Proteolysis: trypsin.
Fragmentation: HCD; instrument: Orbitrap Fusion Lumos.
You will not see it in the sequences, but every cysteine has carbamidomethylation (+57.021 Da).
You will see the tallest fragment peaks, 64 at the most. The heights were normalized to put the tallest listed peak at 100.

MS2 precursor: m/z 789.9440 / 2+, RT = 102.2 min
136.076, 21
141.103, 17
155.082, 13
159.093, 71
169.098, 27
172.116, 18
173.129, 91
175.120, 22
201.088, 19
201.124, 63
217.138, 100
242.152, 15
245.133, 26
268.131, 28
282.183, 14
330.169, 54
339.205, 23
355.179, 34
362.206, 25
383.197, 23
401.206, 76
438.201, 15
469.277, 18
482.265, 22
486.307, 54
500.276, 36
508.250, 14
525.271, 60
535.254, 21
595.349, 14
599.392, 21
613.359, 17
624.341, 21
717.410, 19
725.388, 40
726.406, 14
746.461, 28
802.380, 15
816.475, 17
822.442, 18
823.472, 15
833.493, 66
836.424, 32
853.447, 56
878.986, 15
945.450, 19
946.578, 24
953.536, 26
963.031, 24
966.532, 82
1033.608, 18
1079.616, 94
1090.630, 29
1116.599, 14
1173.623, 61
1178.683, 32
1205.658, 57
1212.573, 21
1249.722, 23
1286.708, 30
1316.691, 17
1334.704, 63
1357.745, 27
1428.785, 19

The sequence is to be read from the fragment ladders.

The precursor has m/z 789.9440 and charge 2+, which gives a neutral mass of 1577.873 Da.

y ladder, starting at 19.018 for water plus a proton, read from the C-terminus:
y 362.206: +343.188 = a gap that this step does not resolve
y 525.271: +163.065 = Y
y 624.341: +99.070 = V
y 725.388: +101.047 = T
y 853.447: +128.059 = Q
y 966.532: +113.085 = L/I
y 1079.616: +113.084 = L/I
y 1178.683: +99.067 = V
y 1249.722: +71.039 = A
Remainder from the last y ion to MH+: 329.16 = a gap that this step does not resolve

From a start of one proton (1.007), the b ions read from the N-terminal end:
b2 201.124: +200.117 = perhaps L/I + S, or T + V (order unknown)
b3 330.169: +129.045 = E
b4 401.206: +71.037 = A
b5 500.276: +99.070 = V
b6 613.359: +113.083 = L/I

Sequence with mass gaps: {200.117}EAVLLQTVY{343.188}. L = Leu or Ile.

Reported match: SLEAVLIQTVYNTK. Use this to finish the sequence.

200.117 = SL (calculated 200.116)
343.188 = NTK (calculated 343.186)
Peptide mass: 1577.866 Da (calculated).

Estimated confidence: high, 99%
Peak assignments: 362.206 y3; 525.271 y4; 624.341 y5; 725.388 y6; 853.447 y7; 966.532 y8; 1079.616 y9; 1178.683 y10; 1249.722 y11; 201.124 b2; 330.169 b3; 401.206 b4; 500.276 b5; 613.359 b6; 836.424 y7-NH3; 383.197 b4-H2O; 482.265 b5-H2O; 595.349 b6-H2O; 173.129 a2; 201.088 internal EA; 242.152 internal IQ; 136.076 Y immonium